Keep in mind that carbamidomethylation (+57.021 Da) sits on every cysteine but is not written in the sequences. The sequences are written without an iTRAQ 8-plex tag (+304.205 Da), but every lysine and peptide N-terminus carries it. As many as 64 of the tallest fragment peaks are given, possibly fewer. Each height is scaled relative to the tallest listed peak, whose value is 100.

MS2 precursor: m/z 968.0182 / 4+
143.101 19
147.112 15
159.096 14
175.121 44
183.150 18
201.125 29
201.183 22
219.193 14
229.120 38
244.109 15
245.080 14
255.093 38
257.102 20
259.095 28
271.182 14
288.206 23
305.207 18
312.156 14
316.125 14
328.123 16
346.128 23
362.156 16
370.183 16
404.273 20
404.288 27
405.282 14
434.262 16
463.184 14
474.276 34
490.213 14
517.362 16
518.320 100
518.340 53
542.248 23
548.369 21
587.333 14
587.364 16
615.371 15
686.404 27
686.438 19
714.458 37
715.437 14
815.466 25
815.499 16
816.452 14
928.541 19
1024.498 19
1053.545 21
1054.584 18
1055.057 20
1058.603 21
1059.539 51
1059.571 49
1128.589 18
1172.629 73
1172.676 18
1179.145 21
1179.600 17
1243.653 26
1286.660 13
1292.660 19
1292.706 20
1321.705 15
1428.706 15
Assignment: VNPVTEDLIVETFPIRPVASTNDEIEVLGELR (probable, 90%)
Chemical formula: C165[13C]7H282N43[15N]O56
Precursor mass error: -8.8 ppm
Source protein: AT3G52170-like helix-turn-helix domain-containing protein (Ahy_A09g042686, A0A445BGI3)
Residues: 258-289
Species: Arachis hypogaea
Observed mass: 3868.044 Da
Residues whose order the peaks leave open: E6-D7, V10-F13, P14-T21, N22-E24, G29-E30
Assigned peaks: 175.12 = y1; 229.12 = y4-NH3²⁺; 271.18 = y2-NH3; 288.21 = y2; 346.13 = TED internal; 404.29 = b1; 474.28 = y4; 518.32 = b2; 542.25 = PVTED internal; 587.36 = y5; 615.37 = b3; 686.44 = y6; 714.46 = b4; 815.47 = y7; 815.50 = b5; 928.54 = y8; 1054.58 = y19²⁺; 1059.57 = b7; 1172.63 = b8; 1286.66 = y11; 1292.71 = y23²⁺

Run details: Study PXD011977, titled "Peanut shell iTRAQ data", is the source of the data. Derived from Arachis hypogaea. Sample conditions: run type: fraction series; material: shell; extract: high-pH reversed-phase peptide fraction; itraq channels: mixed treatment conditions. Protease for the digest: trypsin. Spectra were acquired on TripleTOF 5600.